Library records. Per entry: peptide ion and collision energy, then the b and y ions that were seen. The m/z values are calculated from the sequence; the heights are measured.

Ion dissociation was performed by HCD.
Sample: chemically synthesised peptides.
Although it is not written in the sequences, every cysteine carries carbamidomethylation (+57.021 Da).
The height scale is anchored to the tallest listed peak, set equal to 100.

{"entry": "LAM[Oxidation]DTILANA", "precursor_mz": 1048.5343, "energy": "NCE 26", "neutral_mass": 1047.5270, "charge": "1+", "mz": [447.191, 548.238, 661.323, 774.407, 845.444, 959.487], "height": [36, 72, 100, 49, 47, 18], "ion": ["b4", "b5", "b6", "b7", "b8", "b9"]}

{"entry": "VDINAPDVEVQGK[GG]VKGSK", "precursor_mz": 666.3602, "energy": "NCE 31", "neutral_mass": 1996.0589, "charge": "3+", "mz": [147.113, 215.103, 291.166, 328.187, 419.261, 442.230, 513.267, 518.330, 522.812, 636.867, 694.381, 725.346, 742.907, 778.426, 817.489, 835.447, 882.468, 891.989, 945.548, 949.503, 1044.616, 1173.659, 1484.807], "height": [9, 19, 10, 5, 5, 4, 6, 4, 2, 12, 7, 6, 100, 33, 15, 30, 8, 14, 14, 9, 10, 7, 6], "ion": ["y1", "b2", "y3", "b3", "y4", "b4", "b5", "y5", "y9++", "y11++", "y12++", "b7", "y13++", "y14++", "y7", "y15++", "b16++", "y16++", "y8", "y17++", "y9", "y10", "y13"]}

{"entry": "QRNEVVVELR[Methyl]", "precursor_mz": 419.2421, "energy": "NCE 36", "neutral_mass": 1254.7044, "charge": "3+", "mz": [189.135, 264.630, 285.167, 302.219, 399.210, 431.261, 528.253, 530.330, 627.321, 629.398, 726.389, 728.466], "height": [34, 7, 4, 82, 11, 30, 100, 51, 33, 31, 6, 1], "ion": ["y1", "b4++", "b2", "y2", "b3", "y3", "b4", "y4", "b5", "y5", "b6", "y6"]}

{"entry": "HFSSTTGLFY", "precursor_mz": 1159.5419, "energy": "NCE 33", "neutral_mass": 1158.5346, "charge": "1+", "mz": [182.081, 285.135, 329.150, 372.167, 459.199, 560.246, 661.294, 718.315, 831.400, 978.468], "height": [2, 100, 10, 21, 9, 7, 7, 19, 21, 7], "ion": ["y1", "b2", "y2", "b3", "b4", "b5", "b6", "b7", "b8", "b9"]}

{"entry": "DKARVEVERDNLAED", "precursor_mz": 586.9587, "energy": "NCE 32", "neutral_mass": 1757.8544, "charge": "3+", "mz": [134.045, 263.087, 334.124, 350.193, 542.299, 599.812, 656.834, 699.378, 713.376, 748.894, 758.374, 813.416, 927.489], "height": [29, 7, 2, 1, 2, 7, 43, 43, 60, 100, 10, 38, 1], "ion": ["y1", "y2", "y3", "b6++", "b9++", "b10++", "b11++", "b6", "b12++", "b13++", "y13++", "b14++", "b8"]}

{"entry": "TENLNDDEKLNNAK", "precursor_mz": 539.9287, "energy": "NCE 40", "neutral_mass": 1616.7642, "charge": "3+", "mz": [147.113, 218.150, 231.098, 332.193, 344.211, 345.140, 408.732, 446.236, 466.246, 523.759, 559.320, 572.267, 580.781, 637.323, 687.415, 694.344, 816.457, 931.484, 1046.511, 1160.554], "height": [47, 32, 84, 33, 5, 14, 12, 81, 14, 20, 100, 18, 39, 12, 43, 8, 27, 25, 32, 37], "ion": ["y1", "y2", "b2", "y3", "y6++", "b3", "y7++", "y4", "y8++", "y9++", "y5", "b5", "y10++", "y11++", "y6", "y12++", "y7", "y8", "y9", "y10"]}

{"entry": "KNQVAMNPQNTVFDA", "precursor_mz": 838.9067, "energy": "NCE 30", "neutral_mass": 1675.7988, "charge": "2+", "mz": [205.082, 243.145, 352.150, 371.204, 442.226, 470.272, 506.256, 541.309, 563.277, 613.801, 663.335, 666.309, 672.350, 786.393, 883.445, 891.421, 1005.464, 1011.504, 1125.547, 1226.595, 1325.663], "height": [27, 11, 49, 12, 6, 32, 8, 31, 15, 62, 8, 4, 62, 100, 6, 35, 5, 38, 17, 14, 24], "ion": ["y2", "b2", "y3", "b3", "b8++", "b4", "b9++", "b5", "b10++", "b11++", "b12++", "y6", "b6", "b7", "b8", "y8", "y9", "b9", "b10", "b11", "b12"]}

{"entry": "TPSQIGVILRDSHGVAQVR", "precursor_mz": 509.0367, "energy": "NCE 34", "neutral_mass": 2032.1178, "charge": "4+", "mz": [175.119, 199.108, 274.187, 285.159, 286.140, 383.720, 402.246, 414.198, 427.236, 450.925, 468.925, 473.283, 483.948, 487.932, 502.955, 527.282, 540.650, 562.800, 572.352, 583.336, 584.304, 590.838, 612.346, 619.342, 620.343, 629.373, 634.354, 644.697, 675.884, 725.418, 753.929, 810.471, 853.464, 874.500, 918.016], "height": [41, 19, 4, 2, 3, 7, 8, 5, 4, 6, 3, 46, 4, 4, 19, 3, 14, 5, 13, 8, 4, 3, 22, 32, 6, 36, 2, 5, 42, 15, 100, 41, 5, 4, 7], "ion": ["y1", "b2", "y2", "y8+++", "b3", "y7++", "y3", "b4", "y8++", "y12+++", "b13+++", "y4", "y13+++", "b14+++", "y14+++", "b5", "y15+++", "y10++", "y5", "y16+++", "b6", "b11++", "y17+++", "y11++", "b18+++", "y6", "b12++", "y18+++", "y12++", "y13++", "y14++", "y15++", "y8", "y16++", "y17++"]}

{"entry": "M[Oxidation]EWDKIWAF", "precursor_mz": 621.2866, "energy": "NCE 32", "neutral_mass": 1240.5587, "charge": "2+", "mz": [166.086, 237.123, 277.085, 423.203, 463.165, 503.229, 538.747, 578.192, 664.382, 706.286, 779.409, 819.371, 965.488, 1005.450, 1076.487], "height": [100, 41, 31, 5, 22, 8, 11, 12, 4, 12, 11, 37, 15, 11, 9], "ion": ["y1", "y2", "b2", "y3", "b3", "b7++", "b8++", "b4", "y5", "b5", "y6", "b6", "y7", "b7", "b8"]}

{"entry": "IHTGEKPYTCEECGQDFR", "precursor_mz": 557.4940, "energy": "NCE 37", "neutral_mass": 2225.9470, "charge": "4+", "mz": [175.119, 251.150, 283.140, 322.187, 352.198, 437.214, 463.740, 514.264, 538.262, 565.273, 594.279, 622.294, 651.248, 658.801, 666.357, 723.322, 782.325, 911.368, 926.473, 1027.521], "height": [30, 64, 2, 100, 10, 34, 2, 6, 9, 16, 6, 61, 4, 6, 4, 3, 25, 2, 2, 2], "ion": ["y1", "b2", "y4++", "y2", "b3", "y3", "b8++", "b9++", "b5", "y4", "b10++", "y5", "y10++", "b11++", "b6", "b12++", "y6", "y7", "b8", "b9"]}

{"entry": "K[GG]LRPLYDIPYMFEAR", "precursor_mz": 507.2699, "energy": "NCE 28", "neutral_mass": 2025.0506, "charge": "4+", "mz": [175.119, 246.156, 261.637, 327.157, 356.229, 375.199, 443.269, 457.215, 500.782, 512.330, 522.267, 557.324, 605.851, 653.308, 687.382, 722.467, 752.903, 816.371, 913.424, 1000.557, 1113.641], "height": [7, 19, 10, 6, 2, 26, 2, 10, 67, 2, 100, 71, 54, 69, 20, 3, 5, 20, 9, 38, 27], "ion": ["y1", "y2", "y4++", "y5++", "b2", "y3", "b6++", "y7++", "b7++", "b3", "y4", "b8++", "b9++", "y5", "b10++", "b5", "b11++", "y6", "y7", "b7", "b8"]}

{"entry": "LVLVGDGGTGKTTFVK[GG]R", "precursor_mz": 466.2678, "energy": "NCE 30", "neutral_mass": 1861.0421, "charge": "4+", "mz": [175.119, 213.160, 326.244, 332.200, 417.257, 516.325, 525.806, 576.330, 633.352, 663.394, 690.865, 719.376, 764.441, 768.910, 865.489, 993.584, 1050.605], "height": [10, 44, 8, 3, 14, 10, 4, 9, 32, 8, 14, 100, 10, 28, 16, 5, 5], "ion": ["y1", "b2", "b3", "y4++", "y2", "y3", "y8++", "y9++", "y11++", "y4", "y12++", "y13++", "y5", "y14++", "y6", "y7", "y8"]}